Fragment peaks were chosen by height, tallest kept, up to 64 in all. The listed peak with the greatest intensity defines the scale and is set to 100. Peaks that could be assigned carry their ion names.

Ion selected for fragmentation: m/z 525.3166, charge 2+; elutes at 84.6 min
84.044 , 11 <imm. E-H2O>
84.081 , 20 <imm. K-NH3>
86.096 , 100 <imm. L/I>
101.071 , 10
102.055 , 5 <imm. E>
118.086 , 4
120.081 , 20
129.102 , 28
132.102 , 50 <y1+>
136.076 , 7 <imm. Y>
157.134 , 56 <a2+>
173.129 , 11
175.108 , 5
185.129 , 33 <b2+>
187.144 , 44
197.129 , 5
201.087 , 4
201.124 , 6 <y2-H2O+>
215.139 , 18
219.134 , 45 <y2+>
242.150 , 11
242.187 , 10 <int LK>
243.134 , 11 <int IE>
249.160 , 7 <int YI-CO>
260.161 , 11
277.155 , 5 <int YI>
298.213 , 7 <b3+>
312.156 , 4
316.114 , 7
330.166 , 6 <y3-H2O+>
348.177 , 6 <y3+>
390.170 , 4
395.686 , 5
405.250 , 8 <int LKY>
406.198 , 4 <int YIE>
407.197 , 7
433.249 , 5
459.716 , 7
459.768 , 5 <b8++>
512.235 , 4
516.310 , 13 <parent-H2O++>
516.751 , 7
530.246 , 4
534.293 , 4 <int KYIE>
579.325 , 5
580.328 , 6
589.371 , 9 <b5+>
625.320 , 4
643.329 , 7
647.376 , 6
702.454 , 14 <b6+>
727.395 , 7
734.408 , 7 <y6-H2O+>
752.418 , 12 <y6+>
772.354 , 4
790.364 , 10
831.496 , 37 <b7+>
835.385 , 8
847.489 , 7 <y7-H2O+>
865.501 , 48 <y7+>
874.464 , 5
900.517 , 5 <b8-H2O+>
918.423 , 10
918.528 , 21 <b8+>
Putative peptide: AILKYIESL 0.99
PTMs: none
Molecular formula: C50H84N10O14
Error: +1.7 ppm
Cleavages seen: 6 of 8
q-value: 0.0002
From protein: CLIP-associating protein 1 (CLASP1, Q7Z460)
Protein's organism: Homo sapiens
Residues whose order the peaks leave open: A1-I2, K4-Y5
Apparently also in the isolation window: TLAEDLM(+15.99)QL, charge 2, m/z 525.26; its peaks: b2+ 215.139, y2+ 260.161, y3+ 407.197, b5+ 530.246, b6+ 643.329, b7+ 790.364, y7+ 835.385, b8+ 918.423

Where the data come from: Species: Homo sapiens. Sample details: run type: fraction series; strain: SK-N-MC expressing HLA-A*02:01; material: cells; health: Ewing sarcoma; treatment: interferon gamma; dose: 100 IU/mL; time: 24 h; extract: HLA class I peptides (bb7.2 immunoprecipitation); fraction: 5. The experiment did not involve protease digestion of the sample. Run on Orbitrap Fusion, fragmented with HCD.